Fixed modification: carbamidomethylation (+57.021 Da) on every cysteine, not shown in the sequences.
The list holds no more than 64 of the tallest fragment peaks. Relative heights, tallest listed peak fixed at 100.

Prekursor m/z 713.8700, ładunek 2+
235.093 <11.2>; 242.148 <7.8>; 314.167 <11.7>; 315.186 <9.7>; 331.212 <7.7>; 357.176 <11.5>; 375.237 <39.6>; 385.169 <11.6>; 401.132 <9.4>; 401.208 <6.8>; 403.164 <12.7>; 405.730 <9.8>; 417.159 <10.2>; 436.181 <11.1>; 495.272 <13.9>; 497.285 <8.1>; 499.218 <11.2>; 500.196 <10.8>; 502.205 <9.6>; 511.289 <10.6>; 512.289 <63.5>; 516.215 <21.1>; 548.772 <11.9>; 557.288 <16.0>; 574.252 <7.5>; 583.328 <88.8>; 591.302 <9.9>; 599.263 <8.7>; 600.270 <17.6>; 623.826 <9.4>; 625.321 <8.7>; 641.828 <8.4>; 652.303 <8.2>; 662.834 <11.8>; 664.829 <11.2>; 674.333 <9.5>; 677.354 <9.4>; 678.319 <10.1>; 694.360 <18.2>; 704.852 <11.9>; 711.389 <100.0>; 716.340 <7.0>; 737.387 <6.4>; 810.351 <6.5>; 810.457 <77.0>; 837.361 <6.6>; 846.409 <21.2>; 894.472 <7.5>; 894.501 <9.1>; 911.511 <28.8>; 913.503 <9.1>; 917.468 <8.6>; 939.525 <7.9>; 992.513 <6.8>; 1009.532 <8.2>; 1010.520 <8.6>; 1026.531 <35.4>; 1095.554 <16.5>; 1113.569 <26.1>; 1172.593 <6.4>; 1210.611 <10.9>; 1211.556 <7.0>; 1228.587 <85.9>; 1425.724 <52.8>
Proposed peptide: VVDSDTVQAHTVR
ID confidence: high, 99%
Mods: none | Elemental formula: C59H99N19O22 | Calculated mass: 1425.7212 Da | Mass error: +3.0 ppm | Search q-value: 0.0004 | Species: Mus musculus | Measured neutral mass: 1425.725 Da | Cleavage: one end was not made by the enzyme
Peak assignments: 314.167 [b3]; 375.237 [y3]; 401.208 [b4]; 405.730 [y7++]; 417.159 [internal VDSD]; 495.272 [y4-NH3]; 512.289 [y4]; 548.772 [y10-NH3++]; 557.288 [y10++]; 583.328 [y5]; 599.263 [b6-H2O]; 694.360 [y6-NH3]; 704.852 [parent-H2O++]; 711.389 [y6]; 716.340 [b7]; 810.457 [y7]; 894.472 [y8-NH3]; 911.511 [y8]; 1026.531 [y9]; 1095.554 [y10-H2O]; 1113.569 [y10]; 1211.556 [y11-NH3]; 1228.587 [y11]

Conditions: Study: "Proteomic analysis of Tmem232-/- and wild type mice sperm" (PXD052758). Organism of origin: Mus musculus. Sample conditions: material: sperm from caudal epididymis; time: 8 weeks old; multiplexed genotypes: Tmem232 knockout and wild type. For digestion, trypsin was used. Tandem mass spectra were obtained on timsTOF Pro. The peak lists were processed by MaxQuant, which moves fragments of known charge to their 1+ m/z.